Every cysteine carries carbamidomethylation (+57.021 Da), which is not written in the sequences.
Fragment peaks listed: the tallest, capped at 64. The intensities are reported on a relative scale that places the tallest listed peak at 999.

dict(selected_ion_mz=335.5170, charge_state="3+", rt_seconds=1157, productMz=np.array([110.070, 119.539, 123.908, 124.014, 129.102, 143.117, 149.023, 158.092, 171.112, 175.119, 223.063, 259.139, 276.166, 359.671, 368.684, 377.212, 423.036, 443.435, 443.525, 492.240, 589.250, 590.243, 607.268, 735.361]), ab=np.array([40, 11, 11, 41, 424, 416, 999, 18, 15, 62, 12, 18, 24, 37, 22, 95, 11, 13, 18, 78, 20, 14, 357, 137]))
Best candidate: GIVKDDTTR - 99%
Modifications: none | Theoretical neutral mass: 1003.5298 Da | Intensity explained: 44% | Cleavages seen: 7 of 8 | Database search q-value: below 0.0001 | Protein: Glycine reductase complex component B alpha and beta (HMPREF9195_00487, A0AA87TFS1) | Protein positions: 139-147
Labelled peaks:
143.117 a2
158.092 y1-NH3
171.112 b2
175.119 y1
259.139 y2-NH3
276.166 y2
359.671 y6-NH3^2+
377.212 y3
492.240 y4
590.243 y5-NH3
607.268 y5
735.361 y6

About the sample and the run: Recorded for this sample: material: cell pellet. Proteolytic enzyme: trypsin. The spectra were recorded on Q Exactive.